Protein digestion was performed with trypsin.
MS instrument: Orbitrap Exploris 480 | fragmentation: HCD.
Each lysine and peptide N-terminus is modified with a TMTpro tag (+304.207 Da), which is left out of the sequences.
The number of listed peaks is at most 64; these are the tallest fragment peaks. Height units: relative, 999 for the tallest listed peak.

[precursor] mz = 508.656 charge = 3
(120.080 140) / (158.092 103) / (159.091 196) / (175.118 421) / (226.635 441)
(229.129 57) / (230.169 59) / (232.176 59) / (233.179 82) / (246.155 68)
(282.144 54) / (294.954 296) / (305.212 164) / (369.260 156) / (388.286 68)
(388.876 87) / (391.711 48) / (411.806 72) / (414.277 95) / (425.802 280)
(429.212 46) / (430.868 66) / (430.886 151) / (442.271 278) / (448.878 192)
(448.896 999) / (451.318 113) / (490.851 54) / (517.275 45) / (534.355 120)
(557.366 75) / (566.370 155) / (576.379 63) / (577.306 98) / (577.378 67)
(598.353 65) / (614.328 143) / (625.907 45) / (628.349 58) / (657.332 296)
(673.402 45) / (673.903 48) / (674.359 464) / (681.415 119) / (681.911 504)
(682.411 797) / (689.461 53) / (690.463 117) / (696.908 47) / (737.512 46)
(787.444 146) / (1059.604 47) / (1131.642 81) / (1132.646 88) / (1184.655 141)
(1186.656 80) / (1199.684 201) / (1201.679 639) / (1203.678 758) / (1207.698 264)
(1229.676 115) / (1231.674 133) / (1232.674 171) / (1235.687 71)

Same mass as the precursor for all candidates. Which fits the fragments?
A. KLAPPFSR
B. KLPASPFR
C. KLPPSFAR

C, KLPPSFAR. Matched b and y fragment ions: 6 for A, 7 for B and 9 for C.

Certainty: almost certain
Peak identities: 120.080 is imm F; 158.092 is y1-NH3; 175.118 is y1; 229.129 is y2-NH3; 246.155 is y2; 282.144 is PPS internal; 305.212 is whole tag; 369.260 is b1^2; 425.802 is b2^2; 429.212 is PPSF internal; 557.366 is b5-H2O^2; 566.370 is b5^2; 577.306 is y5; 657.332 is y6-NH3; 674.359 is y6; 737.512 is b1; 787.444 is y7